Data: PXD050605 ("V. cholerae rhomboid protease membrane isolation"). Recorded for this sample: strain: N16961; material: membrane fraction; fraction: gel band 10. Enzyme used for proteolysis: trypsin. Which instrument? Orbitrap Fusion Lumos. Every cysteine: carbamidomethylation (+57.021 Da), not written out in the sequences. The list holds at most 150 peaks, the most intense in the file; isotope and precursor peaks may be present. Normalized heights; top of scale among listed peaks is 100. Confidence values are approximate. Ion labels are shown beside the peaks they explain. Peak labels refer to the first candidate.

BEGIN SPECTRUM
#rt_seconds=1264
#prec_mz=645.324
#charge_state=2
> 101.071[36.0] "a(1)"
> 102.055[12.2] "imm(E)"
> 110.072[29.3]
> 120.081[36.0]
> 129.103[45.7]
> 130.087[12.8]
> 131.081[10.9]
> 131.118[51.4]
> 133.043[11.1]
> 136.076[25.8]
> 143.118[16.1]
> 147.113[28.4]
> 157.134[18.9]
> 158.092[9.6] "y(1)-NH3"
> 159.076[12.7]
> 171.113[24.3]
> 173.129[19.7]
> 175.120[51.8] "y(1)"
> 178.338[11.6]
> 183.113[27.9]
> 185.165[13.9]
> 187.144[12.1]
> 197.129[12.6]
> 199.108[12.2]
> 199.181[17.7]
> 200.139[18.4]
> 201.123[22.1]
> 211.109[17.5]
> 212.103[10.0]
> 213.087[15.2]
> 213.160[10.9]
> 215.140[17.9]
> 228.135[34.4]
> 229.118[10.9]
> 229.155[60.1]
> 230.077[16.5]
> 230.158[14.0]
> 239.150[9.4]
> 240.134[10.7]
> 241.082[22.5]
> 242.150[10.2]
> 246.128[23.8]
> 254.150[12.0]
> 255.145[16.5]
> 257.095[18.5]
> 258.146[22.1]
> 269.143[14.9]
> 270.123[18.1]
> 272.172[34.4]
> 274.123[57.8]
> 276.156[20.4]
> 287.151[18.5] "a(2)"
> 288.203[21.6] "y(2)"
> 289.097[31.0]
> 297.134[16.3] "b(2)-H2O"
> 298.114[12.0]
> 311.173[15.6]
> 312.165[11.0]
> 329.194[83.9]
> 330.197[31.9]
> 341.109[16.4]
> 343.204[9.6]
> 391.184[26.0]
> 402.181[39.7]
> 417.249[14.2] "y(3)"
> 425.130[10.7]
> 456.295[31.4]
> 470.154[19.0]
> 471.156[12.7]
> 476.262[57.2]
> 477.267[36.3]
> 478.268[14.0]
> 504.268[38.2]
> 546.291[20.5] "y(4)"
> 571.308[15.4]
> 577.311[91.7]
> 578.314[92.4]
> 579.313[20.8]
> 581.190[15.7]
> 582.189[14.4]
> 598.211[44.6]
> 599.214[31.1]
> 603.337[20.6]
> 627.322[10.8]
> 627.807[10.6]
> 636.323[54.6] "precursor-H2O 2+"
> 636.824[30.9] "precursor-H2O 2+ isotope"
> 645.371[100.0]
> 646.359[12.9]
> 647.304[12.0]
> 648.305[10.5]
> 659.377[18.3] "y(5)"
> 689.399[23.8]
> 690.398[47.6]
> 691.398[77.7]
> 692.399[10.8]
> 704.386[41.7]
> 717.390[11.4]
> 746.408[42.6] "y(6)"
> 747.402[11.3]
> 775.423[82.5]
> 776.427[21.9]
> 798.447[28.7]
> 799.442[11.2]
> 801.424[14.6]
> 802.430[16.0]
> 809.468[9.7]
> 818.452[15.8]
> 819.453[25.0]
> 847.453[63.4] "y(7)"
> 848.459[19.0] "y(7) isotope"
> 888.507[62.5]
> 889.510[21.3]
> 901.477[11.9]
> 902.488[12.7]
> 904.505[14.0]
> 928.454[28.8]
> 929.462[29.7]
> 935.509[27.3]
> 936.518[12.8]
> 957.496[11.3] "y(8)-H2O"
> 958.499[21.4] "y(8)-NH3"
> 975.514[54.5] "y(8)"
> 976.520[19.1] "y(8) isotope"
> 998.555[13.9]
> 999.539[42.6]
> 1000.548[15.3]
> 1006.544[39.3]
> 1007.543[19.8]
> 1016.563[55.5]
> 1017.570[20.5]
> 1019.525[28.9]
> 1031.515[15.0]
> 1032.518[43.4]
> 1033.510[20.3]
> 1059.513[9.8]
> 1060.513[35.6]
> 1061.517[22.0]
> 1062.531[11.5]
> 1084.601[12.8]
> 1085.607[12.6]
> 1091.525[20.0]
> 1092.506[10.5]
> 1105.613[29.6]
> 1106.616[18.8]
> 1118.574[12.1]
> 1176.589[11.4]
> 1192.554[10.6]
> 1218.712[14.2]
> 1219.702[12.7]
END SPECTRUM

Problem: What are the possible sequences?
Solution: QWQTSIEELR
Posterior probability: 90%

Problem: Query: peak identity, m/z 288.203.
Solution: That peak, m/z 288.203, is y(2): the last 2 residues (LR), charge 1+.